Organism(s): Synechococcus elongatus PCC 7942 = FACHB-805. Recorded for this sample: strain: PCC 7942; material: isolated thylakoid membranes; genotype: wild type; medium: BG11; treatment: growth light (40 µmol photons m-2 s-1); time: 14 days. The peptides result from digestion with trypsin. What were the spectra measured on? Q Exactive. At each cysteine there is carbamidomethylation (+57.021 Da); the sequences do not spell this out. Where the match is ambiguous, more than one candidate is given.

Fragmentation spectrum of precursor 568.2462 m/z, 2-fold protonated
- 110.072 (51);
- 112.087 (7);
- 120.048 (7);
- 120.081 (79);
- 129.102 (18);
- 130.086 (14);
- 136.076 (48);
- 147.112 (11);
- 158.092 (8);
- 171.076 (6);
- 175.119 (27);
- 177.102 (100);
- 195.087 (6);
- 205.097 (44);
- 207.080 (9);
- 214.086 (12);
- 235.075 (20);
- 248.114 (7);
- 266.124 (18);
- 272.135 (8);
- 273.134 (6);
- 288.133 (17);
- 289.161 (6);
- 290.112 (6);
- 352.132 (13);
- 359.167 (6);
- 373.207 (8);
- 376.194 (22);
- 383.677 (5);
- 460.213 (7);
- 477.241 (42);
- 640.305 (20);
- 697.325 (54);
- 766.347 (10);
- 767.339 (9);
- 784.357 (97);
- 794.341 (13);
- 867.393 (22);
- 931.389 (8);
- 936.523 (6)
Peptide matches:
1. GFM[+15.9949]SGYTSNR (very strong, 99%)
Modifications: oxidation on M3
Formula: C47H70N14O17S
Mass error: +1.3 ppm
Intensity explained: 78%
Cleavages seen: 8 of 9
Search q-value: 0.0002
Protein: SLH domain-containing protein (sek0027, Q8GMR4)
Residues: 117-126
Matched peaks: 177.102 a2, 784.357 y7, 120.081 imm(F), 697.325 y6, 136.076 imm(Y), 205.097 b2, 477.241 y4, 175.119 y1, 867.393 y8-CH4SO, 376.194 y3, 235.075 internal M[+15.9949]S, 640.305 y5, 288.133 b3-CH4SO, 352.132 b3, 766.347 y7-H2O, 207.080 internal M[+15.9949]S-CO, 767.339 y7-NH3, 158.092 y1-NH3, 272.135 y2-NH3, 931.389 y8, 112.087 imm(R-NH3), 460.213 y4-NH3, 359.167 y3-NH3, 289.161 y2, 383.677 y7-H2O++